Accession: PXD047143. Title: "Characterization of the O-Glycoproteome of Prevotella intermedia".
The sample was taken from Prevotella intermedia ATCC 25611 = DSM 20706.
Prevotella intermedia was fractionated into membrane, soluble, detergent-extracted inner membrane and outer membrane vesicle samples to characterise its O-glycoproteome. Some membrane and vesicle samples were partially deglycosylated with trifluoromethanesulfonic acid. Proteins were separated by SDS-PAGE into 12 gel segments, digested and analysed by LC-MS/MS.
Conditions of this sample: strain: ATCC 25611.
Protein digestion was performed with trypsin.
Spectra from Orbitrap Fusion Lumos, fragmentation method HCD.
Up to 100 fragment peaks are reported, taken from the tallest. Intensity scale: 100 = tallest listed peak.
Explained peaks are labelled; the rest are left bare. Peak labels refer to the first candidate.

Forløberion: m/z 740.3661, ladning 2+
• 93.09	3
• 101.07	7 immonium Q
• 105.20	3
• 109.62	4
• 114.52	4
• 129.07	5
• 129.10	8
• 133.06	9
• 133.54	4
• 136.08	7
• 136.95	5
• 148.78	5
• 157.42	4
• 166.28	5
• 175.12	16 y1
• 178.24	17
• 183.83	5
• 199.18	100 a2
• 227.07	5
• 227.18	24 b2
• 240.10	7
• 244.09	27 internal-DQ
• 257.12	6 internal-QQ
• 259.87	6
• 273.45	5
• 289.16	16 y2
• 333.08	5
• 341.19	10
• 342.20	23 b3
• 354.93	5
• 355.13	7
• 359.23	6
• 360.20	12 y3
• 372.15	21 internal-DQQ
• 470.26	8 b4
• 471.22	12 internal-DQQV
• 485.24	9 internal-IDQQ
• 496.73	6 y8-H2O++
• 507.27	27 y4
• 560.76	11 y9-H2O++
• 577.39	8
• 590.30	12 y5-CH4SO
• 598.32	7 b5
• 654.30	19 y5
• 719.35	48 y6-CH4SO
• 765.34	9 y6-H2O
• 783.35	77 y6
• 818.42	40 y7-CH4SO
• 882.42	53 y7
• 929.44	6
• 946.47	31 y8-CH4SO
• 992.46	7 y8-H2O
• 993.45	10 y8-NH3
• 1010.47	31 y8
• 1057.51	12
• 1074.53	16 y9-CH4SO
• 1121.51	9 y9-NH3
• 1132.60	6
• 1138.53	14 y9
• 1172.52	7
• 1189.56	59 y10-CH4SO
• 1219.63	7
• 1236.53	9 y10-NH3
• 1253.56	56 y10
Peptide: LIDQQVEM(ox)FANR
Match probability: 0.99
Modifications: oxidation on M8
Theoretical neutral mass: 1478.7188 Da
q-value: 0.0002